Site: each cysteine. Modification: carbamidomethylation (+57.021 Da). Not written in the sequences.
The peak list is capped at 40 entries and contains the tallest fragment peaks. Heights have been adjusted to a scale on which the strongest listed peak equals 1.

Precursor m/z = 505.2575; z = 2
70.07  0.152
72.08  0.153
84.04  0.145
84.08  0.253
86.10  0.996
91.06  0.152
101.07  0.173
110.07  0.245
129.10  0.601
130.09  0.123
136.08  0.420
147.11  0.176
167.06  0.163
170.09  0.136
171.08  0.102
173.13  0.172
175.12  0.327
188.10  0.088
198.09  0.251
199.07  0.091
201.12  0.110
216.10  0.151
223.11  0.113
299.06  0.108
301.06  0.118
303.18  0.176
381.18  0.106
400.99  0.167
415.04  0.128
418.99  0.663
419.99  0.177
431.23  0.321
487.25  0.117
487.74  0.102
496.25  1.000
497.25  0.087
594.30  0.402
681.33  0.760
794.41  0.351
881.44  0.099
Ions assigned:
ion	m/z
y1+	175.12
y2+	303.18
y3+	431.23
y4+	594.30
y5+	681.33
y6+	794.41
y7+	881.44
b2+	216.10
b2-H2O+	198.09
b2-NH3+	199.07
a1+	101.07
a2+	188.10
parent-H2O++	496.25
internal SL-CO	173.13
internal SL	201.12
Imm-Q-NH3	84.04
Imm-L/I	86.10
Imm-Y	136.08
Shortlist:
- QSLSYQQR | confident
Modified residues: none | Molecular formula: C42H68N14O15 | Intensity explained: 59% | Backbone bonds with an ion: 7 of 7 | Organism: Nasonia vitripennis | Order not shown by the fragments: none

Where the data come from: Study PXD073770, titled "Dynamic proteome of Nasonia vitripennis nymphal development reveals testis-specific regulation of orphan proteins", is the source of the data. The sample was taken from Nasonia vitripennis. Tissues crushed in liquid nitrogen, lysed in PBS with 0.1% SDS and protease inhibitors; 15 µg short-run SDS-PAGE, single band in-gel reduced, alkylated, trypsin-digested; label-free nanoLC-MS/MS on Q Exactive HF. Proteolysis was carried out with trypsin. Instrument for these spectra: Q Exactive HF.